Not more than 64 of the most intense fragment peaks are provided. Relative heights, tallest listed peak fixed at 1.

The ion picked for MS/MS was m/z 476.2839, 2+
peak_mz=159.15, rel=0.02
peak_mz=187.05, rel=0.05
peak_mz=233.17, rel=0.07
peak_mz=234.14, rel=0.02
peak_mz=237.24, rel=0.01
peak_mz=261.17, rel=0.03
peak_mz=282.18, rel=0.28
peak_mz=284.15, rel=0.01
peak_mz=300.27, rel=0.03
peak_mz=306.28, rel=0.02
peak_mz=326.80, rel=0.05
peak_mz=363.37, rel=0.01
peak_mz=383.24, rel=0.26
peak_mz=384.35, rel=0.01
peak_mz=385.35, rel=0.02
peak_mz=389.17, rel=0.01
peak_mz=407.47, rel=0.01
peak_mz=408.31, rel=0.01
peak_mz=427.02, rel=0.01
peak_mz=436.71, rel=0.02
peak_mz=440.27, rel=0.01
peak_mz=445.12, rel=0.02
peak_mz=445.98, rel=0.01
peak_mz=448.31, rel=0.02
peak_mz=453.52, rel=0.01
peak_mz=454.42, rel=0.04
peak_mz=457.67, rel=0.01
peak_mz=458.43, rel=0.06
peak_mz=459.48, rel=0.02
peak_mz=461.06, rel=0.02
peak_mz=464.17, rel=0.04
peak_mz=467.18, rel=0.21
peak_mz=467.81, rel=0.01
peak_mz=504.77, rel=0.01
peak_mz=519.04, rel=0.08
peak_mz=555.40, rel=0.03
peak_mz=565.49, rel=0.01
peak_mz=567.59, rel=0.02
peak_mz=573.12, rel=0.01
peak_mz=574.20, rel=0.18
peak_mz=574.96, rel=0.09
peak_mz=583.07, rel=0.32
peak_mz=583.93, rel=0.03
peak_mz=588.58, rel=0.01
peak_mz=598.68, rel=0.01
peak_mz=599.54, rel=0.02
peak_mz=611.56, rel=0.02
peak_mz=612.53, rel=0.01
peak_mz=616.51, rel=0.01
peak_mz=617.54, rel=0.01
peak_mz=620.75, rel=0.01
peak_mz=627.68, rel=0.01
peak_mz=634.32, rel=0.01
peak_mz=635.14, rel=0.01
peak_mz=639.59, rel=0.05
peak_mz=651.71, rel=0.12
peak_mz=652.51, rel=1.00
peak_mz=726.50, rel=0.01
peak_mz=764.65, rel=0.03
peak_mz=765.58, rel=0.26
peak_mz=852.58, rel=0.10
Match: VSLPGITEK[Label:13C(6)15N(2)]
Match probability: 0.99
Close rivals: none found
Molecular formula: C36[13C]6H74N8[15N]2O14; Calculated mass: 950.5528 Da; Mass error: +0.5 ppm; Explained intensity: 59%; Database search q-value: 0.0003; Protein match: Pyruvate kinase (pyk, Q99TG5); Protein's organism: Staphylococcus aureus; Precursor neutral mass: 950.553 Da
Interpreted peaks:
b2 187.05
b3-H2O 282.18
b3 300.27
y6(2+) 326.80
y7(2+) 383.24
b5 454.42
prec-H2O(2+) 467.18
y5 555.40
y6 652.51
y7 765.58
y8 852.58

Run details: Sample organism: Staphylococcus aureus subsp. aureus str. Newman. Cleavage enzyme: trypsin. MS/MS fragmentation: CID. Low-resolution MS/MS; allow 0.5 m/z on fragment masses.